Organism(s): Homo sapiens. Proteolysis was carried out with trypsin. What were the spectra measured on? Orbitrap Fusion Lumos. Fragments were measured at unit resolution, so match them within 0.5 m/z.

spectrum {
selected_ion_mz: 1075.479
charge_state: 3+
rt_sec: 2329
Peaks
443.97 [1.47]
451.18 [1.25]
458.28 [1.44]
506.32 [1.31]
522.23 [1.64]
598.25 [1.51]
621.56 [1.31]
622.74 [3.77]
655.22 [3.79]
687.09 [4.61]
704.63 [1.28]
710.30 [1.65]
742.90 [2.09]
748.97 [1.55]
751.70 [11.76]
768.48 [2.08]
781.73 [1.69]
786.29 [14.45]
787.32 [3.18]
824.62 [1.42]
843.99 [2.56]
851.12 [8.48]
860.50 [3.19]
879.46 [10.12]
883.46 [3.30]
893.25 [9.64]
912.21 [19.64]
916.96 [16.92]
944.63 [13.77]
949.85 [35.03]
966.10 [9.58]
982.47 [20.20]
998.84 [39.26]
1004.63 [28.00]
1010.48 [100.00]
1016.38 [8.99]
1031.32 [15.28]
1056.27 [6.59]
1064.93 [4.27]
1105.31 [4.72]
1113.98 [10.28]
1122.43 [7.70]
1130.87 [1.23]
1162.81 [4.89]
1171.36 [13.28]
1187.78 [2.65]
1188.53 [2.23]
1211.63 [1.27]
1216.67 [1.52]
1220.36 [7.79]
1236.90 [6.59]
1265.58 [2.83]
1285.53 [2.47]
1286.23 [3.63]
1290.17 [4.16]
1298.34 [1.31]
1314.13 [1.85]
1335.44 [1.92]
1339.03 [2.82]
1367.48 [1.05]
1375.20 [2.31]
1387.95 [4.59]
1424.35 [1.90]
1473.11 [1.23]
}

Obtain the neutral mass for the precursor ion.
Multiplying (m/z − 1.00728) by 3 gives a neutral mass of 3223.415 Da.

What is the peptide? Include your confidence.
[+229.1629]-VEAK[+229.1629]K[+229.1629]EES[+79.9663]EES[+79.9663]DDDMGFGLFD
Confidence: confident, 99%

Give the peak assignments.
655.22: y6+, 786.29: y7+ +M, 1016.38: y9+ +DD, 966.10: y20+++, 687.09: b6++, 751.70: b7++ +E, 1105.31: b12++, 1162.81: b13++ +D, 1220.36: b14++ +D, 1285.53: b15++ +M, 1387.95: b17++ +GF, 944.63: b18+++ +G, 1031.32: b20+++ +LF, 768.48: y7-H2O+, 883.46: y8-H2O+, 1375.20: y19-H2O++, 1056.27: b12-H3PO4++, 1113.98: b13-H3PO4++, 1171.36: b14-H3PO4++, 1236.90: b15-H3PO4++, 1265.58: b16-H3PO4++, 843.99: b16-H3PO4+++, 1339.03: b17-H3PO4++, 949.85: b19-H3PO4+++, 982.47: b19+++ or y16-H2O++, 998.84: b11-H3PO4++ or b20-H3PO4+++, 787.32: y7+ 13C

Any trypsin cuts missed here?
The missed-cleavage count is 2, with no cut after K4 and K5.